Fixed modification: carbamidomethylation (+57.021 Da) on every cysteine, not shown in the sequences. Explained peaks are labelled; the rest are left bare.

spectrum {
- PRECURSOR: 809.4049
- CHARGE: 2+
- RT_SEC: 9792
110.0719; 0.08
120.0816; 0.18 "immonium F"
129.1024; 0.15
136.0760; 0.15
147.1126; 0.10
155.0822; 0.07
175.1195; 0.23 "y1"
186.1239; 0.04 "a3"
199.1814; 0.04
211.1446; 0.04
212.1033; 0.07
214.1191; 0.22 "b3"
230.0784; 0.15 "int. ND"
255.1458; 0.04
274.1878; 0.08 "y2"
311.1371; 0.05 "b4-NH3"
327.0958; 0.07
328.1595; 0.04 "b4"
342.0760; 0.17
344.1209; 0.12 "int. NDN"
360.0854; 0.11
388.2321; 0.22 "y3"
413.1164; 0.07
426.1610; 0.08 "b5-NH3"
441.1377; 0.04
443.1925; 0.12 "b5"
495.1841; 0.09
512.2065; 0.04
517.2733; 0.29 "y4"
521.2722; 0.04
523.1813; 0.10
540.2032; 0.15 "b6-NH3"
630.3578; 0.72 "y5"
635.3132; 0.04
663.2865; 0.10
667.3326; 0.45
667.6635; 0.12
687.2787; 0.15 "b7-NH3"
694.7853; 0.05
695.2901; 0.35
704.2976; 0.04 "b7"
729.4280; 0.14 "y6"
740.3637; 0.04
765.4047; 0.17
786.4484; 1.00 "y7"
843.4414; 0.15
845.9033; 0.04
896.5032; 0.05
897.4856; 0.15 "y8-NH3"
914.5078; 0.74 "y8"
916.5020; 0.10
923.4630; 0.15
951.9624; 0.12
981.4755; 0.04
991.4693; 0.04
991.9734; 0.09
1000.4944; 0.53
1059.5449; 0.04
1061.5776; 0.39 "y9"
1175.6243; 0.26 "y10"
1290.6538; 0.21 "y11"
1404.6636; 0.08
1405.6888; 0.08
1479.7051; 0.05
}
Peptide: GGVNDNFQGVLQ(+0.98)NVR
Confidence: 98%
Calculated monoisotopic mass: 1616.7907 Da
Protein's organism: Homo sapiens
Observed mass: 1616.795 Da
Order not shown by the fragments: G1-V3

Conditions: The sample was prepared from Homo sapiens. Ion dissociation was performed by HCD.